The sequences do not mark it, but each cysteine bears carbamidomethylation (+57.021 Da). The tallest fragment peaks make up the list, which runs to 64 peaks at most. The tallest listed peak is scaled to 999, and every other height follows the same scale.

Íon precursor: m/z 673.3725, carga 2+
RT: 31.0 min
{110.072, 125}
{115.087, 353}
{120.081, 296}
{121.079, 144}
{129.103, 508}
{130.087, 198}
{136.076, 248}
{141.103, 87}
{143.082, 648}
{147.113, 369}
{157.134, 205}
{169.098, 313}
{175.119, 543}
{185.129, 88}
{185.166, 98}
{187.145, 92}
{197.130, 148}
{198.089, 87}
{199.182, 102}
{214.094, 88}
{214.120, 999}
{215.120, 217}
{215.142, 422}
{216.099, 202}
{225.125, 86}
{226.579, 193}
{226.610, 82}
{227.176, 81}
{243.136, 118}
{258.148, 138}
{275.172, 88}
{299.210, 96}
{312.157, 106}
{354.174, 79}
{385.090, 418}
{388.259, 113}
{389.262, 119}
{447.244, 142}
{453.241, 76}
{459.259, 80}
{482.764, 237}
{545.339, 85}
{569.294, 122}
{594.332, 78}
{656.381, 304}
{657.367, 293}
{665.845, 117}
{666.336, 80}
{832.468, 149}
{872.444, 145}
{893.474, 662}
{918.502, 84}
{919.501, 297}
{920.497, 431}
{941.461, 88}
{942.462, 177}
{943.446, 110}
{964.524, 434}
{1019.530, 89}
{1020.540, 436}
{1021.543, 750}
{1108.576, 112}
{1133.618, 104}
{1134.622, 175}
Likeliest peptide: AAALTSSDQLLQK - 0.99
PTMs: none
Monoisotopic mass: 1344.7249 Da
Share of listed intensity explained: 26%
Cleavages seen: 5 of 12
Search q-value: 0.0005
Order not shown by the fragments: L4-L10
Peak annotations: 147.11 is y1 +K, 275.17 is y2 +Q, 388.26 is y3 +L, 143.08 is b2 +AA, 214.12 is b3 +A, 129.10 is y1-H2O, 130.09 is y1-NH3, 258.15 is y2-NH3, 941.46 is b10-NH3, 115.09 is a2, 215.12 is b3 iso1

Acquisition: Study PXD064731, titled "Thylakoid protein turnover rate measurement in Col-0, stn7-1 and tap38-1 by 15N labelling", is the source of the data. The sample originates from Arabidopsis thaliana. The sample: strain: Col-0; genotype: wild type; treatment: 15N metabolic labelling. The protease used was trypsin. The peptide ions were fragmented by HCD; the mass spectrometer was Orbitrap Exploris 240.